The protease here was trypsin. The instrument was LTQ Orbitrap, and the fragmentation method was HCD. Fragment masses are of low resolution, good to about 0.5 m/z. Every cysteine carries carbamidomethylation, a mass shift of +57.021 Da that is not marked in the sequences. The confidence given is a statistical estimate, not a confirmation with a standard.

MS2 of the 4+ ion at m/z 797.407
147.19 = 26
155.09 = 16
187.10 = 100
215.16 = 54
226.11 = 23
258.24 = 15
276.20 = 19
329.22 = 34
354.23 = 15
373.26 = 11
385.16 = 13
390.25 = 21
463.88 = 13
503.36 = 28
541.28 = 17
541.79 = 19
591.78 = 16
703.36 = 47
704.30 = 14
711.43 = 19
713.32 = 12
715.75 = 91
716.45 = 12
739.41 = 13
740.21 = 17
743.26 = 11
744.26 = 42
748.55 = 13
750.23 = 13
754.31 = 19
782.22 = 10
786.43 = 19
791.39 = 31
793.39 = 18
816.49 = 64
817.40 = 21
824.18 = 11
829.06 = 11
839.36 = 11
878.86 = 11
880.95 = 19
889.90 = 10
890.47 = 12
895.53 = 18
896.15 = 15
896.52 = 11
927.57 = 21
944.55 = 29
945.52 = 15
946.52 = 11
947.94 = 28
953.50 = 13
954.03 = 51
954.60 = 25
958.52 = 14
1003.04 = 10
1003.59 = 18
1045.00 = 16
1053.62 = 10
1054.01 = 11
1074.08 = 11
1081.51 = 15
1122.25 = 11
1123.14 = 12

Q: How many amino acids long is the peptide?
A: Number of residues: 29.

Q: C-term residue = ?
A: The residue is lysine (K).

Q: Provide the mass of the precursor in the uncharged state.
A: The neutral mass is 3185.599 Da, from (m/z − 1.00728) × 4.

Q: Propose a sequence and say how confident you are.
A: DVNPGAKEETPGQRPVVTETHQLAELNEK
Confidence: very strong, 99%

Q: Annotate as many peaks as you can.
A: 187.10 (a2); 816.49 (y7); 215.16 (b2); 703.36 (y6); 329.22 (b3); 791.39 (b22+++); 944.55 (y8); 503.36 (y4); 147.19 (y1); 817.40 (y7 isotope); 390.25 (y3); 927.57 (y8-NH3); 276.20 (y2); 1081.51 (y9); 945.52 (y8 isotope); 258.24 (y2-H2O); 704.30 (y6 isotope); 373.26 (y3-NH3); 1122.25 (b21++); 1003.04 (b19++); 1053.62 (b20++)